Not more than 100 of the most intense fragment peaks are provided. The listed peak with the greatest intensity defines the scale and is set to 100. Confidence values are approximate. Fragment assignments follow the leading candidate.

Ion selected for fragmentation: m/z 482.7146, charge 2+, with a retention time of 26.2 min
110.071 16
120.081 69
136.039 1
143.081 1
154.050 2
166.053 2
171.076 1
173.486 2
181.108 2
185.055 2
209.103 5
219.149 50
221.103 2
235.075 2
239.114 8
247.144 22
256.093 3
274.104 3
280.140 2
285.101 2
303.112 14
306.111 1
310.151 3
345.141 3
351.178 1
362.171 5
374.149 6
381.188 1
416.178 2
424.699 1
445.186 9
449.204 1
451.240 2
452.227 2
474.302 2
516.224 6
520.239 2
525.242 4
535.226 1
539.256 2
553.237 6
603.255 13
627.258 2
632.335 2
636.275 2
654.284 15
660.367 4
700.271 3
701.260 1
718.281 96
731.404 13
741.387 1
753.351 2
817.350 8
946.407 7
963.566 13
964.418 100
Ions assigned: 110.071 is immonium H, 120.081 is immonium F, 143.081 is int AA, 166.053 is y_1, 181.108 is int AH-CO, 209.103 is int AH, 219.149 is a_2, 239.114 is y_2-CH4SO, 247.144 is b_2, 256.093 is int DSA-H2O, 274.104 is int DSA, 280.140 is int AAH, 285.101 is y_2-H2O, 303.112 is y_2, 310.151 is y_3-CH4SO, 345.141 is int DSAA, 351.178 is int AAAH, 362.171 is b_3, 374.149 is y_3, 381.188 is y_4-CH4SO, 445.186 is y_4, 449.204 is b_4, 452.227 is y_5-CH4SO, 516.224 is y_5, 520.239 is b_5, 539.256 is y_6-CH4SO, 603.255 is y_6, 654.284 is y_7-CH4SO, 700.271 is y_7-H2O, 718.281 is y_7, 753.351 is y_8-CH4SO, 817.350 is y_8, 964.418 is parent
Best hit: FVDSAAAHM(+15.99)
Probability correct: 99%
Competing matches: none
Mods: oxidation on M9
Chemical formula: C41H61N11O14S
Mass error: +2.7 ppm
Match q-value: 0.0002
From protein: Zinc finger protein ZIC 2 (ZIC2, O95409)
Neutral mass: 963.415 Da
Order not fixed by the main ion series: none
Probable co-eluting peptide: SM(+15.99)AGEVTRV (2+), giving 235.075 is b_2, 306.111 is b_3, 474.302 is y_4, 660.367 is y_6, 731.404 is y_7

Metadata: The sample was obtained from Homo sapiens. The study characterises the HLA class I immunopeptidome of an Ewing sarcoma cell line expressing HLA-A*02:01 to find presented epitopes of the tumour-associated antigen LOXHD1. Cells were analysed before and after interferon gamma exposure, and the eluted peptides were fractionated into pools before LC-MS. No protease step here; the peptides were measured undigested. MS instrument: Orbitrap Fusion.